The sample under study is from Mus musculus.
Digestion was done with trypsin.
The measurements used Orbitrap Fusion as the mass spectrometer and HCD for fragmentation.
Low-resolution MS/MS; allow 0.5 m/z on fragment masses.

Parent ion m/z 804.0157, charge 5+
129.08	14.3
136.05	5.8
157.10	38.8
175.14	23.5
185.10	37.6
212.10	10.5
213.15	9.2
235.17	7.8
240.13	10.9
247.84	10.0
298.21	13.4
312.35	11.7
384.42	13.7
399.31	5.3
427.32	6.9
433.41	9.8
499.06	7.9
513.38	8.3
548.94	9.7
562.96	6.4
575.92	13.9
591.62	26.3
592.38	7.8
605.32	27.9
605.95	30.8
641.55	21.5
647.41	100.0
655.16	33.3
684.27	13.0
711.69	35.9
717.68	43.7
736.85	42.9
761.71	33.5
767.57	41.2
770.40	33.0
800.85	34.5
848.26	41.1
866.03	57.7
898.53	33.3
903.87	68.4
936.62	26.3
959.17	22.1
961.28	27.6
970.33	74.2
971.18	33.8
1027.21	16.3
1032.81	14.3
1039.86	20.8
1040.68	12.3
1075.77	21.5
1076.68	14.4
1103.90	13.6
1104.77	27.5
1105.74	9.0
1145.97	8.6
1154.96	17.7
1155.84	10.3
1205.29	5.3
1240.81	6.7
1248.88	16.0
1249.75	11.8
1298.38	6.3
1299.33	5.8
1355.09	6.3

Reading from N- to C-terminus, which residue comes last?
R, arginine.

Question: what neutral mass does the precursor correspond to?
4015.042 Da, which is the difference m/z − 1.00728 multiplied by 5.

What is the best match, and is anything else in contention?
AIIEKEYQPHVIVSTTGPNPFNTLTDRELEEYRR
Confidence in the match: confident

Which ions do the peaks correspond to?
175.14,y1 +R
247.84,y3^2+ +YR
312.35,y4^2+ +E
433.41,y6^2+ +LE
575.92,y8^2+ +RE
970.33,y15^2+
1027.21,y16^2+ +N
1075.77,y17^2+ +P
717.68,y17^3+
1103.90,y18^2+ +G
736.85,y18^3+
770.40,y19^3+ +T
1205.29,y20^2+ +T
1248.88,y21^2+ +S
1298.38,y22^2+ +V
866.03,y22^3+
1355.09,y23^2+ +I
903.87,y23^3+
936.62,y24^3+ +V
185.10,b2 +AI
298.21,b3 +I
427.32,b4 +E
684.27,b6 +KE
655.16,b11^2+
711.69,b12^2+ +I
1039.86,b19^2+
399.31,a4
157.10,a2 or y1-H2O
605.32,b10^2+ or y4-H2O
1154.96,y19^2+ or y29^3+
136.05,immonium Y

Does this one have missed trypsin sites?
Uncut after K5, R27 and R33; total 3.

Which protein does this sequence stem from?
Alpha-adducin (Add1, Q9QYC0), residues 544 to 577.